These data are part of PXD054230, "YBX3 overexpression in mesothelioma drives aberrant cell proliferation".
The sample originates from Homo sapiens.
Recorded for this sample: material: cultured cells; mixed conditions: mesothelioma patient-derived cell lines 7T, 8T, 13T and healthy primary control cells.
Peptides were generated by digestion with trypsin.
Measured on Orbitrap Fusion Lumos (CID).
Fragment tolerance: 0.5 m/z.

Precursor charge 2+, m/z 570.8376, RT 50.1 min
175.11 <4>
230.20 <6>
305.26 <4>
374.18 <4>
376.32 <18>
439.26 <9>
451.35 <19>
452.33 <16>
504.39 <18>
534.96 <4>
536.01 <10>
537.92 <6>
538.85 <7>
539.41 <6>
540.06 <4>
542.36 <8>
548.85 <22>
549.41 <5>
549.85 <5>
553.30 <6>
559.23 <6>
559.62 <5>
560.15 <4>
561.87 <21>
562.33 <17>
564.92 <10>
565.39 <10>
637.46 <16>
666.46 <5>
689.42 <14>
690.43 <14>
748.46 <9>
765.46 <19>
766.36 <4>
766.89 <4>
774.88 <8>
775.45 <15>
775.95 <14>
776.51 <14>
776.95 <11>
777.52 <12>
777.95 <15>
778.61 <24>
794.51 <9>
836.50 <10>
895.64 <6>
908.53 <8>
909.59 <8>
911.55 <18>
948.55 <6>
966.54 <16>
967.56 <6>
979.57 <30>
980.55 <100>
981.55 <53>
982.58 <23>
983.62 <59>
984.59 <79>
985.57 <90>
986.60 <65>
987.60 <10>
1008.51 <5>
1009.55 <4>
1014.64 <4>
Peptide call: [+304.2071]-FITQTAR
Conf.: 0.90
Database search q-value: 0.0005
Protein: Schlafen family member 5 (SLFN5, Q08AF3)
Location: 667-673
Organism: Homo sapiens
Order not fixed by the main ion series: none
Labelled peaks:
561.87,parent-H2O^2+
966.54,b6
689.42,y6
565.39,b2
794.51,b4
559.23,y5-NH3
895.64,b5
967.56,b6 isotope
948.55,b6-H2O
666.46,b3
175.11,y1